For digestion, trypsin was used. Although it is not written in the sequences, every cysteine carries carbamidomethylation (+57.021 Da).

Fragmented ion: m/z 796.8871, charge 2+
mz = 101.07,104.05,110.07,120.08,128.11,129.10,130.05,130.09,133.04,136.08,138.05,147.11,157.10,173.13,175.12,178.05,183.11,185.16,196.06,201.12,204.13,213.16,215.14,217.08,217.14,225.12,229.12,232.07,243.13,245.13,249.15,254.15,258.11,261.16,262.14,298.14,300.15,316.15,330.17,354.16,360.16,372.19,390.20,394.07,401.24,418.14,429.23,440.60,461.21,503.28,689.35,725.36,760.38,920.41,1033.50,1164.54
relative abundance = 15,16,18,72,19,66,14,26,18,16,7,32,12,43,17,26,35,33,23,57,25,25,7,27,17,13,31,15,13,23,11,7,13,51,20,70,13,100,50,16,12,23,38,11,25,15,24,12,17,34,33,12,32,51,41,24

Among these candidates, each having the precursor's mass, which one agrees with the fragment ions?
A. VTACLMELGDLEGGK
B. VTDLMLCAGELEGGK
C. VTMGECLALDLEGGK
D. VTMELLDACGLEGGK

Result: B, VTDLMLCAGELEGGK. b and y ion matches: 6 for A, 13 for B, 6 for C and 7 for D.

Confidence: 0.99
Peak assignments: immonium M (104.05); y1-H2O (129.10); y1-NH3 (130.09); immonium C(cam) (133.04); y1 (147.11); a2 (173.13); b2-H2O (183.11); b2 (201.12); y2 (204.13); int(EL-CO) (215.14); int(TD) (217.08); int(LM-CO) (217.14); int(EL-H2O) (225.12); int(DL) (229.12); int(CA) (232.07); int(EL) (243.13); int(LM) (245.13); int(AGE) (258.11); y3 (261.16); b3-H2O (298.14); int(GEL) (300.15); b3 (316.15); int(TDL) (330.17); int(DLM) (360.16); y4-H2O (372.19); y4 (390.20); a4 (401.24); int(CAGE) (418.14); b4 (429.23); int(TDLM) (461.21); y5 (503.28); y7 (689.35); y8 (760.38); y9 (920.41); y10 (1033.50); y11 (1164.54)